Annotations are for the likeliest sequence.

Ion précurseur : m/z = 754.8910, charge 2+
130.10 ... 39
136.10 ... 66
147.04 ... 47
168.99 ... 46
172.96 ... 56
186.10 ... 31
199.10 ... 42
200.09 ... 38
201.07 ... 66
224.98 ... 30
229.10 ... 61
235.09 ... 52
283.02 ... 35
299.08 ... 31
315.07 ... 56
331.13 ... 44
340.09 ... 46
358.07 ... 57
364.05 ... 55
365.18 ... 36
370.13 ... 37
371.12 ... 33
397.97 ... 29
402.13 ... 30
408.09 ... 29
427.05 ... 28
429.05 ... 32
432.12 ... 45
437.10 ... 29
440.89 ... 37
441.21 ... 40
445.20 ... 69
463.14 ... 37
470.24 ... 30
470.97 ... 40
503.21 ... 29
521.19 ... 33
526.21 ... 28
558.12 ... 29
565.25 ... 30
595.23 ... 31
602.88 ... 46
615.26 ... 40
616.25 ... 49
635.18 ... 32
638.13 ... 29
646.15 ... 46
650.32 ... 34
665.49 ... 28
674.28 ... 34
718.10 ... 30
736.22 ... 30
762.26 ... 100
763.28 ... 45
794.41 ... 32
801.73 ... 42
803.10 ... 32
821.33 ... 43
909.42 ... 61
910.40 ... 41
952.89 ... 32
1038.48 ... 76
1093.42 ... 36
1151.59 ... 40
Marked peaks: y1 +K (147.04), y3 +LA (331.13), y4 +N (445.20), y5 +I (558.12), y6 +G (615.26), y7 +F (762.26), y8 +F (909.42), y9 +E (1038.48), y10 +L (1151.59), b2 +GD (172.96), b4 +GQ (358.07), y4-H2O (427.05), b4-H2O (340.09), y7 isotope (763.28), y8 isotope (910.40)
Sequence: GDGQLEFFGINLAK
Posterior probability: 99%
PTMs: none
Monoisotopic mass: 1507.7671 Da
Explained intensity: 30%
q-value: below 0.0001
Protein: Na-Ca exchanger/integrin-beta4 (Tery_4754, Q10VL5)
Residues: 1296-1309
Observed mass: 1507.767 Da

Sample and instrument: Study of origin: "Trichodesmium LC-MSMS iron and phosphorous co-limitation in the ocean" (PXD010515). The specimen is from Trichodesmium erythraeum IMS101. Sample conditions: strain: IMS101. Proteins were subjected to digestion with trypsin. Instrument used: Orbitrap Fusion. MS2 resolution: low (0.5 m/z tolerance).